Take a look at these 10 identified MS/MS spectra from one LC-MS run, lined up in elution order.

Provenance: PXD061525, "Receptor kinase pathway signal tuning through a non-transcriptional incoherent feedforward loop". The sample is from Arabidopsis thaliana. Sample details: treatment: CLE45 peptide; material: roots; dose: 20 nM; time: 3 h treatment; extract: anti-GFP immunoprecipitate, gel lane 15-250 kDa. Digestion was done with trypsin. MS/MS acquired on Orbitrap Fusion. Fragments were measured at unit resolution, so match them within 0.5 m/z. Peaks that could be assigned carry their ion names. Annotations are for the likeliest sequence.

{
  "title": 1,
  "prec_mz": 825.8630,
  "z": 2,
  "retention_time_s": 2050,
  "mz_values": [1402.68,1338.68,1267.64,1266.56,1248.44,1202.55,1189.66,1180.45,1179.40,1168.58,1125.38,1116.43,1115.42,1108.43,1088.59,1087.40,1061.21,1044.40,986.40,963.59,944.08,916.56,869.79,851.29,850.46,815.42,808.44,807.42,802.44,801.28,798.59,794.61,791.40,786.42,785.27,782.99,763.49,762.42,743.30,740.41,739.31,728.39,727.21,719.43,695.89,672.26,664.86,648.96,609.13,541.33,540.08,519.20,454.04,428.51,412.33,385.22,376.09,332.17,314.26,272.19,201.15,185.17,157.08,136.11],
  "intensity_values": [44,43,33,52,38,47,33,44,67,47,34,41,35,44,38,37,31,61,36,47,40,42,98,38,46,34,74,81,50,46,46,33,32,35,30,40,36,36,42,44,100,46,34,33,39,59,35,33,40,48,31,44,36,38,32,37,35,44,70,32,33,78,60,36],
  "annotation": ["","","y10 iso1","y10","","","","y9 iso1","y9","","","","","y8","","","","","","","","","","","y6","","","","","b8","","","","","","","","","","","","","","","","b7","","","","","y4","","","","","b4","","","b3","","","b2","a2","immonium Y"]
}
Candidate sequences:
1. AIEASAEEYM[+15.9949]ETYK (prob. 0.99)
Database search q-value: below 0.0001

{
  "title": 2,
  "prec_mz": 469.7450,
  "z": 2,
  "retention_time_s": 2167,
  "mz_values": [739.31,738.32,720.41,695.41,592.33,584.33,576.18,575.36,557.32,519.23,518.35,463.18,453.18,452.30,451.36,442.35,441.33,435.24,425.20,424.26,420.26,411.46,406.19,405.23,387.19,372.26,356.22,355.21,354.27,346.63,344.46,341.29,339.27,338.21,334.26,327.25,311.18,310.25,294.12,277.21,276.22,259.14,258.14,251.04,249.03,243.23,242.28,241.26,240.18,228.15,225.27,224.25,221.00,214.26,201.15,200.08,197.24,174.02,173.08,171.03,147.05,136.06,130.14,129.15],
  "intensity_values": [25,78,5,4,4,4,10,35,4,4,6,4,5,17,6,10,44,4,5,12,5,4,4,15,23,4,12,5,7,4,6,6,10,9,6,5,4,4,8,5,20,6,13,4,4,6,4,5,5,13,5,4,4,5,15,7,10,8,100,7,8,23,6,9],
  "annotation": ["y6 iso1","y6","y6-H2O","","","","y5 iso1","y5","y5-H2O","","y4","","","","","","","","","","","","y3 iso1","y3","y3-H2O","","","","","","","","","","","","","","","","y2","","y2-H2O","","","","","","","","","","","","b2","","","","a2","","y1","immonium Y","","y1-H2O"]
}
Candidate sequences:
1. SLYGIEEK (prob. 0.99)
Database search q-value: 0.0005

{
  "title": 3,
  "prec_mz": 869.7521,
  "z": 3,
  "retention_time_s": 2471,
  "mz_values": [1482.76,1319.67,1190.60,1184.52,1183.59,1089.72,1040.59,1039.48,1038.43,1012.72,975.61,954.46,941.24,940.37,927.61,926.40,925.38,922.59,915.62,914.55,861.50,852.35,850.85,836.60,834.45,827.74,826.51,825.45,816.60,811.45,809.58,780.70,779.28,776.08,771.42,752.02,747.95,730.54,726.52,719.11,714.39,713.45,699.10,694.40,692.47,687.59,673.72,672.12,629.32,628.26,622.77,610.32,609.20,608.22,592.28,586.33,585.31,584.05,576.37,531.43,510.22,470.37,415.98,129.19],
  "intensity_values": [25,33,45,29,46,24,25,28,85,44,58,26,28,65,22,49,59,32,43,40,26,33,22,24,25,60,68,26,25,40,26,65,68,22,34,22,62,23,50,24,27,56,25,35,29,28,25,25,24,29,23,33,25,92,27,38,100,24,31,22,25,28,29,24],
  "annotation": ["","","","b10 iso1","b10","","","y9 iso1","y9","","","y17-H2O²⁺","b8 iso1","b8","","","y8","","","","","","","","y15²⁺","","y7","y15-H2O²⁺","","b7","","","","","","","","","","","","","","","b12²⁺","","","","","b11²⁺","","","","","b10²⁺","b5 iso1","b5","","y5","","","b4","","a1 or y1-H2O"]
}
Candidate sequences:
1. RIAEDPEEQDAESVLVLHC[+57.0215]PDGK (prob. 0.99)
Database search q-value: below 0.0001

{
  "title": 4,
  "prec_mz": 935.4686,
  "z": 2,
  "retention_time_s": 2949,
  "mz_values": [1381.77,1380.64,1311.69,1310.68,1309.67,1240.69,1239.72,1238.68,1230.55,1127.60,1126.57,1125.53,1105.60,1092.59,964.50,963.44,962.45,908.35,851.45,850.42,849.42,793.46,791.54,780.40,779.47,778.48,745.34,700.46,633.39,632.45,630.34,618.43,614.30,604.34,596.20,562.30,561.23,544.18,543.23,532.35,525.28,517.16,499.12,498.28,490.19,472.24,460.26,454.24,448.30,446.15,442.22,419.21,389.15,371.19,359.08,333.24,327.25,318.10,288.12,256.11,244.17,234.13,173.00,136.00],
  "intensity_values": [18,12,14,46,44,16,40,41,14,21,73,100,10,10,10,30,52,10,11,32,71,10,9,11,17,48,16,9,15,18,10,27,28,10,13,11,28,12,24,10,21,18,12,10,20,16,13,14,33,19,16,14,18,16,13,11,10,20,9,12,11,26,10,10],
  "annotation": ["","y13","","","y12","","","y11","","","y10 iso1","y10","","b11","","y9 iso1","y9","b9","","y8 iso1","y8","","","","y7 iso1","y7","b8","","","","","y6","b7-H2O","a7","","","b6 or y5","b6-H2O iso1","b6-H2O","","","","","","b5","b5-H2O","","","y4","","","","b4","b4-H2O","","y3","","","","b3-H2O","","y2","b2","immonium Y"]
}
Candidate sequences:
1. ATTDTAALYLAC[+57.0215]GIDVSK (prob. 0.99)
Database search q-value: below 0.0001

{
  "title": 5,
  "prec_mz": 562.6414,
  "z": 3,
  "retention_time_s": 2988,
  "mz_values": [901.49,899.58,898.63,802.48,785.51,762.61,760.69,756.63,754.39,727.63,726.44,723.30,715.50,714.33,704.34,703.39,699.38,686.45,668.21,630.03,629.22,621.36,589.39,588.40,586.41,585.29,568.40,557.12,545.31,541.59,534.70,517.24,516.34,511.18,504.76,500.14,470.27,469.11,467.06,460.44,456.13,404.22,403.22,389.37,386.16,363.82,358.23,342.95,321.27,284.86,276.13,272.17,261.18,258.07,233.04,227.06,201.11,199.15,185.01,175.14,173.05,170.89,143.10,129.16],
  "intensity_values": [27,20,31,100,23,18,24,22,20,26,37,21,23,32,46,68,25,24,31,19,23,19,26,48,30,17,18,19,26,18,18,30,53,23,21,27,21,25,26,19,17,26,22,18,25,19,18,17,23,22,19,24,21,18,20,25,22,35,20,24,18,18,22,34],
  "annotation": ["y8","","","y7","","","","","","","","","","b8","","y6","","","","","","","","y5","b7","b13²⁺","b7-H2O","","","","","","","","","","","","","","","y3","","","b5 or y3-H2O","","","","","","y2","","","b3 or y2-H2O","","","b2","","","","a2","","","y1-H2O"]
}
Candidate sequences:
1. VTGAGVTQAVVDAIQEK (prob. 0.99)
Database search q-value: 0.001

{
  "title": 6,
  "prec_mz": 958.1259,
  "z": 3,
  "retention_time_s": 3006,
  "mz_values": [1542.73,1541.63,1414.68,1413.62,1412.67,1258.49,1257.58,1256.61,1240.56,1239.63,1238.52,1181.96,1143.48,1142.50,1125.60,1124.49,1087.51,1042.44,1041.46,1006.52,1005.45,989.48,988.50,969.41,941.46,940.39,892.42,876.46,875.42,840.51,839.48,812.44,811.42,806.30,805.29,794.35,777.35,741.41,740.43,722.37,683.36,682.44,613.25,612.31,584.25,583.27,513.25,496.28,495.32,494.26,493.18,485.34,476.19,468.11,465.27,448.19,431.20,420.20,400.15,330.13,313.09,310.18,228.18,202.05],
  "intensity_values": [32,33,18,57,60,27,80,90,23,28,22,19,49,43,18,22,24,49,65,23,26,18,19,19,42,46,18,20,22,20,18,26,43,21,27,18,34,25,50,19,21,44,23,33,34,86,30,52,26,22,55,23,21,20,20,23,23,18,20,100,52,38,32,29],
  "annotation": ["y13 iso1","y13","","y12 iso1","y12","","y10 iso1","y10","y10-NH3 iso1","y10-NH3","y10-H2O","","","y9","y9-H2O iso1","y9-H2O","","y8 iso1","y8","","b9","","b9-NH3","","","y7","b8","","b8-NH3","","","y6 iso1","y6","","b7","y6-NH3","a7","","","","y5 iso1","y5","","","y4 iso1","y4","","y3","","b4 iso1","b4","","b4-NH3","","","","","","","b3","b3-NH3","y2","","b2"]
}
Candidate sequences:
1. SNQYPNTSLVQVEGVNTTEEVSWYK (prob. 0.99)
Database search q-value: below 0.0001
Protein: Large ribosomal subunit protein eL33w (RPL35AA, Q9LMK0)
Location: 26-50

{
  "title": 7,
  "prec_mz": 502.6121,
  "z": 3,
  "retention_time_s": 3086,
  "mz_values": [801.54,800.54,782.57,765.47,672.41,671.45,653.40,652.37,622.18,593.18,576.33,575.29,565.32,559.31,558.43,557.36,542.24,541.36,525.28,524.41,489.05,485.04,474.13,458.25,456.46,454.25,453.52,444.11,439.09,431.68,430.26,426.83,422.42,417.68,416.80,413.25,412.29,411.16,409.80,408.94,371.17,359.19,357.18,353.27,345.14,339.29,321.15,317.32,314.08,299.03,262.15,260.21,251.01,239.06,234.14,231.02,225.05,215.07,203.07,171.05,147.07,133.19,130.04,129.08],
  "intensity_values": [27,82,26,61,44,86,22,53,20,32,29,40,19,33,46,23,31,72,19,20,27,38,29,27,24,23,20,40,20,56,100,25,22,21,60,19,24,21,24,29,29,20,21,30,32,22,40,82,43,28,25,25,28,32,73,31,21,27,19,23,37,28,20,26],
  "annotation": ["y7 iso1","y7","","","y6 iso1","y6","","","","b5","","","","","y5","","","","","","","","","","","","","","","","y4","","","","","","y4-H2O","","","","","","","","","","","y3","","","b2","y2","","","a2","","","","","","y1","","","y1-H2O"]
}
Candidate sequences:
1. NFTETIELQIGLK (prob. 0.99)
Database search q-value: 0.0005
Protein: Large ribosomal subunit protein uL1x (RPL10AC, P59231)
Location: 27-39

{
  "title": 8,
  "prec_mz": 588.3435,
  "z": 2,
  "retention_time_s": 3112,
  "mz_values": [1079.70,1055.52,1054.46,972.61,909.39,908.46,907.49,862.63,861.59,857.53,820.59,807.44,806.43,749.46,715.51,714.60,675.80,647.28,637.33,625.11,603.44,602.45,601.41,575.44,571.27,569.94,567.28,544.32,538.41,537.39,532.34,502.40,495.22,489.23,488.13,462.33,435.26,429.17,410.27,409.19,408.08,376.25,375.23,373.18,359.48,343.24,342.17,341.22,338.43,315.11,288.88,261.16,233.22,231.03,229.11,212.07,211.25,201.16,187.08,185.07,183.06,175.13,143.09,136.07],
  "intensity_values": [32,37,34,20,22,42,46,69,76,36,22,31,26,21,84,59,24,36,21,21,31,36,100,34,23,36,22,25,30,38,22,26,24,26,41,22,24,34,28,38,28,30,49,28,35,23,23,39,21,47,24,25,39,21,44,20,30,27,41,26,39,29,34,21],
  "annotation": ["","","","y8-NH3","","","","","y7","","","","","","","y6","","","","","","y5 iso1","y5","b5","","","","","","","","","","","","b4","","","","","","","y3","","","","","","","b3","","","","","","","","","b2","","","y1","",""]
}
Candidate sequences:
1. DAQFIIISLR (prob. 0.99)
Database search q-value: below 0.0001

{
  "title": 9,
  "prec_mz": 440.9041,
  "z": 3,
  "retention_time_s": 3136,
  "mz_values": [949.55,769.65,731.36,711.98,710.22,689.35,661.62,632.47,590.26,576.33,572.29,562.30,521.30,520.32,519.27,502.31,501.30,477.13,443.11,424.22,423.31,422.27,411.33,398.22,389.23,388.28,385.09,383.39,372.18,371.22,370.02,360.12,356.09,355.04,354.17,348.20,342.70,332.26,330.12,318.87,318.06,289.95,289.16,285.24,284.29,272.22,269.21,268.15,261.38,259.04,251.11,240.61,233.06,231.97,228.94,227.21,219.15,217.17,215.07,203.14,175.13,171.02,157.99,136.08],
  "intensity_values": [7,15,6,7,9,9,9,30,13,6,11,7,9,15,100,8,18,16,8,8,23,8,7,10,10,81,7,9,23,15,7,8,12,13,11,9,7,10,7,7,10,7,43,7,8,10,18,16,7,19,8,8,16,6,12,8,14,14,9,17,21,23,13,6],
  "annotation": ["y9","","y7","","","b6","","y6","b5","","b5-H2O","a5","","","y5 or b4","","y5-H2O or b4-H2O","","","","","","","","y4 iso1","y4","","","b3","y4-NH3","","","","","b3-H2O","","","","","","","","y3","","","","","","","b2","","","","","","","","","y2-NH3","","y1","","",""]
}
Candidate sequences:
1. EEIFAVIMVGGR (prob. 0.99)
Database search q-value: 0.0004

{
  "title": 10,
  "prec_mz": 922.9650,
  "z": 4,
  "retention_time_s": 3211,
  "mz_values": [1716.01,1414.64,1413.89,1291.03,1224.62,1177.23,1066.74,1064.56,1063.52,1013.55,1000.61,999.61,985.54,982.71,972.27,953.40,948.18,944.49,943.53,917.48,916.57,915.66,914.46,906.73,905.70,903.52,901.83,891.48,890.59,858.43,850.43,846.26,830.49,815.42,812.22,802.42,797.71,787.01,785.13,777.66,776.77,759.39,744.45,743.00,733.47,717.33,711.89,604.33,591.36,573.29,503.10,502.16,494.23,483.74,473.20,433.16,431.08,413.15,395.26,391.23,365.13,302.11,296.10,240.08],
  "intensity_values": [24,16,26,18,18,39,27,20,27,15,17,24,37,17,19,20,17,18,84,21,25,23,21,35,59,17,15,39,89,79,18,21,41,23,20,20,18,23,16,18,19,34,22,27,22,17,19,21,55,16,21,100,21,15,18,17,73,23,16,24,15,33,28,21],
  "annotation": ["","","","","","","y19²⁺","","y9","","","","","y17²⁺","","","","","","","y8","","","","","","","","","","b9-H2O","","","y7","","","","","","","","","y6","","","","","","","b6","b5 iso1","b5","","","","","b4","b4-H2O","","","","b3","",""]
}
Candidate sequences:
1. [+42.0106]-SGDEAAPVVVPPPVAEPAAIPEDM[+15.9949]DLM[+15.9949]TALELTLR (prob. 0.90)
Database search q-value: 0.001
Protein: Small ribosomal subunit protein eS12z (RPS12A, Q9S9P1)
Location: 2-36